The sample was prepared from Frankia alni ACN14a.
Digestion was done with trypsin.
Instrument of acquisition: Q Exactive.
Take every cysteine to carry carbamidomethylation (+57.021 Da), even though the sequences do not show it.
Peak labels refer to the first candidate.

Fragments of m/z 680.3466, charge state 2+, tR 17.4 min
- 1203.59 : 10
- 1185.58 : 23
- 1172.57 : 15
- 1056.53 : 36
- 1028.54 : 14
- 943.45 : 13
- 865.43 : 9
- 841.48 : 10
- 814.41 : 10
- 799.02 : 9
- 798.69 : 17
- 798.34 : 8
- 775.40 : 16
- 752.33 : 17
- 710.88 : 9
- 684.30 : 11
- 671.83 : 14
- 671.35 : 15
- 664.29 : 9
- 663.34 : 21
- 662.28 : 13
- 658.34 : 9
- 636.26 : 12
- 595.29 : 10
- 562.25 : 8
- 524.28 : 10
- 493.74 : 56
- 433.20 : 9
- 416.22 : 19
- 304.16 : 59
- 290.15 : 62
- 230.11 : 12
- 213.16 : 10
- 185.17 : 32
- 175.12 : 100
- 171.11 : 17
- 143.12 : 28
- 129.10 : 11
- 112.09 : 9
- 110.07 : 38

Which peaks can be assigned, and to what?
175.12: y1 +R, 304.16: y2 +E, 433.20: y3 +E, 562.25: y4 +E, 416.22: y6++ +IR, 595.29: y9++ +TQE, 171.11: b2 +AV, 1056.53: b9, 1185.58: b10 +E, 814.41: y6-NH3, 943.45: y7-NH3, 143.12: a2, 1028.54: a9, 671.83: precursor-NH3++, 230.11: int(TQ), 112.09: R-NH3 immonium

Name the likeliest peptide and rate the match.
1. AVTQEIREEER, almost certain

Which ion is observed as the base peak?
Ion y1 is the peak at m/z 175.12: the last residue (R), charge 1+.

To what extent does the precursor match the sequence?
Error -0.3 ppm vs. calculated m/z 680.3468.

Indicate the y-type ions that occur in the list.
y1, y2, y3, y4, y6 and y9.